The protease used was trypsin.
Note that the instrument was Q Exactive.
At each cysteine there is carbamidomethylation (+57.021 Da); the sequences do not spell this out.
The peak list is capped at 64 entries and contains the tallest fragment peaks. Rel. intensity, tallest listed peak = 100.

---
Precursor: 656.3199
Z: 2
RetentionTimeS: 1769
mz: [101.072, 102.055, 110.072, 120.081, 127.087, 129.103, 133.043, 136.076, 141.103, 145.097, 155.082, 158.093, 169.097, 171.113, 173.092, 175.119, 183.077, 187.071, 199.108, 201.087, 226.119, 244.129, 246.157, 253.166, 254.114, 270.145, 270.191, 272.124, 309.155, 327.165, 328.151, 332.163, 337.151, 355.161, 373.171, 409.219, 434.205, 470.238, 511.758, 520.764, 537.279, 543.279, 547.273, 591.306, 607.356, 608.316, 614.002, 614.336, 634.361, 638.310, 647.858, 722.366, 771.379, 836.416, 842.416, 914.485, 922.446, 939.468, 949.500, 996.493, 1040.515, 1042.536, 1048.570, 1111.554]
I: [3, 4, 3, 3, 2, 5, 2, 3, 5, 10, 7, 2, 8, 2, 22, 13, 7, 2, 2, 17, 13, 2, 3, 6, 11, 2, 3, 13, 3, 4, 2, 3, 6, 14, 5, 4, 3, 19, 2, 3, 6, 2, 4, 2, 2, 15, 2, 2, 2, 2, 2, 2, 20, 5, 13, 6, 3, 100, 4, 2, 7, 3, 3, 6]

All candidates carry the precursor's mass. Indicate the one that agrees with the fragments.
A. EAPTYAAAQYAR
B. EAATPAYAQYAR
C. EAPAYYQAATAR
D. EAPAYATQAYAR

EAATPAYAQYAR, candidate B. Compare the matched b and y ions: 7 for A, 15 for B, 4 for C and 6 for D.

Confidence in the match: secure, 99%
Peak assignments:
y8 939.468
a2 173.092
y6 771.379
y8++ 470.238
b2 201.087
y5 608.316
b4-H2O 355.161
y7 842.416
b3 272.124
y1 175.119
b3-H2O 254.114
int. PA 169.097
y9 1040.515
b2-H2O 183.077
y10 1111.554
y4 537.279
int. PA-CO 141.103
b4 373.171
y10-H2O++ 547.273
a1 102.055
y3 409.219
int. PAY 332.163
y8-NH3 922.446
imm. Y 136.076
y9++ 520.764
int. AYAQ 434.205
y2 246.157
imm. Q 101.072
y9-H2O++ 511.758
a3 244.129
int. ATP 270.145
int. TP 199.108
y1-NH3 158.093
int. TP-CO 171.113
Looks chimeric with: EGICGSCGVVINGQAHGPR (3+), giving b2 187.071, y7 722.366, y8 836.416, y9 949.500, y10 1048.570